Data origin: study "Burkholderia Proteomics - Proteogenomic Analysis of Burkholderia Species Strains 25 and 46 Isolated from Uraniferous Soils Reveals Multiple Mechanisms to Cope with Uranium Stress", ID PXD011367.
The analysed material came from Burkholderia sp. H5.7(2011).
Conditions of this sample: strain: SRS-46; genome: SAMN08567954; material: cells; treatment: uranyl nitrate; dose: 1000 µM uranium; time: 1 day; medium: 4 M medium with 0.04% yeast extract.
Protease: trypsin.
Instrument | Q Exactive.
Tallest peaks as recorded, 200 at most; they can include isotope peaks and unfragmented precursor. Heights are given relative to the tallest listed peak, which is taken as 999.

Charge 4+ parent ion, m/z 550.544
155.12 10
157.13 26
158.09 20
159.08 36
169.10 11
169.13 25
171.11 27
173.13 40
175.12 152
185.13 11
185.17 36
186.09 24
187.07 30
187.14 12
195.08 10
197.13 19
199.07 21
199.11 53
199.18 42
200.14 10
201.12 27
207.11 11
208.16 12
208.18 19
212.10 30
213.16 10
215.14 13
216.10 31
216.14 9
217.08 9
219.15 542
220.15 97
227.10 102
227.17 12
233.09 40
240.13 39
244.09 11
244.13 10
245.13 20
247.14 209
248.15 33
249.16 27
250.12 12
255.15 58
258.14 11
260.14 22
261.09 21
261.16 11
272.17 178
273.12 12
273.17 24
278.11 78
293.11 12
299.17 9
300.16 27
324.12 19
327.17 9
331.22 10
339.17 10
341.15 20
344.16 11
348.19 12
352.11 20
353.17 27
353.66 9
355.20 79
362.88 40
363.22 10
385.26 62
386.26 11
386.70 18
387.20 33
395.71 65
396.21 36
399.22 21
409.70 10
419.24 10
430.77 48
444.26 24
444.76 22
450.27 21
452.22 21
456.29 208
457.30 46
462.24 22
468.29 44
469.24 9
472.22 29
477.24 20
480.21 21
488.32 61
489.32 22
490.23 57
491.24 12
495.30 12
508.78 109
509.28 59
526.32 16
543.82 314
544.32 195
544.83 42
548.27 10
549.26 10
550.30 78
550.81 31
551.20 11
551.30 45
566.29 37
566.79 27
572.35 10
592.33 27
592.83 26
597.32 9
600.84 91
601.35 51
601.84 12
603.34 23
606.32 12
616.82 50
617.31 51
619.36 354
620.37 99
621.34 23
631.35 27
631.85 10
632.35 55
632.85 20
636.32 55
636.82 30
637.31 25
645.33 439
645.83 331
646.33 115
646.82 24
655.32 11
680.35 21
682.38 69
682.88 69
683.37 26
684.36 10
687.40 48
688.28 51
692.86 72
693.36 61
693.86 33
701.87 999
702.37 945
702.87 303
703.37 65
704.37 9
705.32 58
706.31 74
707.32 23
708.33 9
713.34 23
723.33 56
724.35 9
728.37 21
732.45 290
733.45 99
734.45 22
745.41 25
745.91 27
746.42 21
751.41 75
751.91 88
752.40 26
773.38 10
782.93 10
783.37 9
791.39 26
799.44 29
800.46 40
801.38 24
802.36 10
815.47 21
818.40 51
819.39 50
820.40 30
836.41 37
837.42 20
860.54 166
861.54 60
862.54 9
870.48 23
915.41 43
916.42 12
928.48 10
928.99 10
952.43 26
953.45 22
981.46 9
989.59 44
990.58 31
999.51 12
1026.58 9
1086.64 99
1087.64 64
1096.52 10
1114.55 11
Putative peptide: QSKYESIYNPEKLYAIPR
P(correct): 0.99
Backbone bonds with an ion: 14 of 17 | Measured neutral mass: 2198.147 Da
Ion assignments: 619.36 y5; 543.82 y9(2+); 732.45 y6; 456.29 y4; 544.32 y9(2+)+i; 272.17 y2; 860.54 y7; 175.12 y1; 1086.64 y9; 733.45 y6+i; 620.37 y5+i; 600.84 y10(2+); 355.20 int PEK; 706.31 b6-NH3; 682.88 y11(2+)+i; 682.38 y11(2+); 1087.64 y9+i; 385.26 y3; 861.54 y7+i; 255.15 y2-NH3; 705.32 b6-H2O; 490.23 b4-NH3; 723.33 b6; 818.40 b7-H2O; 601.35 y10(2+)+i; 819.39 b7-NH3; 430.77 y7(2+); 457.30 y4+i; 468.29 int PEKL; 544.83 y9(2+)+2i; 362.88 y9(3+); 216.10 b2; 820.40 b7-NH3+i; 353.17 b6-H2O(2+); 631.35 int PEKLY; 592.33 y10-NH3(2+); 683.37 y11(2+)+2i; 592.83 y10-NH3(2+)+i; 273.17 y2+i; 734.45 y6+2i; 199.07 b2-NH3; 158.09 y1-NH3; 341.15 int NPE; 245.13 b4-H2O(2+); 348.19 int LYA; 601.84 y10(2+)+2i; 495.30 y8(2+); 386.26 y3+i; 363.22 y9(3+)+i; 548.27 b9-H2O(2+); 409.70 b7-H2O(2+); 928.48 y15(2+); 928.99 y15(2+)+i; 353.66 b6-NH3(2+); 469.24 int NPEK; 981.46 b8-H2O; 327.17 b3-NH3